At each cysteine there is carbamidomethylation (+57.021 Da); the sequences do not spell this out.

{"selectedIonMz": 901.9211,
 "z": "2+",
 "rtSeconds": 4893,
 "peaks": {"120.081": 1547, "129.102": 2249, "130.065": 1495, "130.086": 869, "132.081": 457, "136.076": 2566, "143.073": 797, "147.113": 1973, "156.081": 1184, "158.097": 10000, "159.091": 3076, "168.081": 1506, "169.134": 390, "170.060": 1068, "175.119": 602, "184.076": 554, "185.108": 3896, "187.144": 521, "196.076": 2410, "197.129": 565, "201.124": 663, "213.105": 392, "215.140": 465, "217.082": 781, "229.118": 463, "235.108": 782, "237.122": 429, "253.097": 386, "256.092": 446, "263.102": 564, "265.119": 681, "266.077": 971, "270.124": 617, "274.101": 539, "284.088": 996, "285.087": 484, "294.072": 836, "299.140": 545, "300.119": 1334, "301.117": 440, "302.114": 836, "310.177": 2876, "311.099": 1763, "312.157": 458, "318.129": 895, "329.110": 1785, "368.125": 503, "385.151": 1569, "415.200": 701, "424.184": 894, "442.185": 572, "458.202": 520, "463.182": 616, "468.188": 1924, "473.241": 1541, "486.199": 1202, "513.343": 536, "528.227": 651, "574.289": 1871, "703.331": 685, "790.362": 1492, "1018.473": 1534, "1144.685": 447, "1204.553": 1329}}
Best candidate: [Delta:H(2)C(2)]-WGDTLWDLSETYYK - leaning, 80%
Observed mass: 1801.828 Da
Peaks accounted for:
129.102: y1-H2O
130.086: y1-NH3
136.076: imm. Y
147.113: y1
159.091: imm. W
185.108: a1
213.105: b1
256.092: internal GDT-H2O
270.124: b2
274.101: internal GDT
300.119: internal SET-H2O
310.177: y2
318.129: internal SET
385.151: b3
415.200: internal LWD
458.202: a4
468.188: b4-H2O
473.241: y3
486.199: b4
574.289: y4
703.331: y5
790.362: y6
1018.473: y8
1204.553: y9

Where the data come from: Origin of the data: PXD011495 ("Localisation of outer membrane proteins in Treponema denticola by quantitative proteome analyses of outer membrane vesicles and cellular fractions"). The sample was sourced from Treponema denticola ATCC 35405. Sample conditions: strain: ATCC 35405. Proteins were digested with trypsin. Data were collected with HCD fragmentation on Q Exactive.